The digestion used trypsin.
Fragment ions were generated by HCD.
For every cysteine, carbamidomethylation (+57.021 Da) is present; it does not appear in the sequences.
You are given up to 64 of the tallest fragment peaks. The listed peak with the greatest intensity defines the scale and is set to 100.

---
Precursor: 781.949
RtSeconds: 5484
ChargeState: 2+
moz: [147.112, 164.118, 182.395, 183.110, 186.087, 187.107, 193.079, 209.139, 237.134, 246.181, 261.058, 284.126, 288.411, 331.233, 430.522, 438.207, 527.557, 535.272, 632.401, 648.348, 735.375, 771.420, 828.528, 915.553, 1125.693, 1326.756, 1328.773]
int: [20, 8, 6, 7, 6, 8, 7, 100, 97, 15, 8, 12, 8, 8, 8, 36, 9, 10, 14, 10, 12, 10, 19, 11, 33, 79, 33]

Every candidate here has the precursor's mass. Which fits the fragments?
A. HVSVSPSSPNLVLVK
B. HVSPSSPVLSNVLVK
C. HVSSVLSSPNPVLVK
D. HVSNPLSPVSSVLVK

Best fit: D
For the b and y ions, the match counts are 4 for A, 4 for B, 4 for C and 12 for D.

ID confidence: 99%
Annotated peaks: y1+ at 147.11 | internal VS at 187.11 | a2+ at 209.14 | b2+ at 237.13 | y2+ at 246.18 | b4+ at 438.21 | b5+ at 535.27 | y6+ at 632.40 | b6+ at 648.35 | b7+ at 735.38 | y8+ at 828.53 | y9+ at 915.55 | y11+ at 1125.69 | y13+ at 1326.76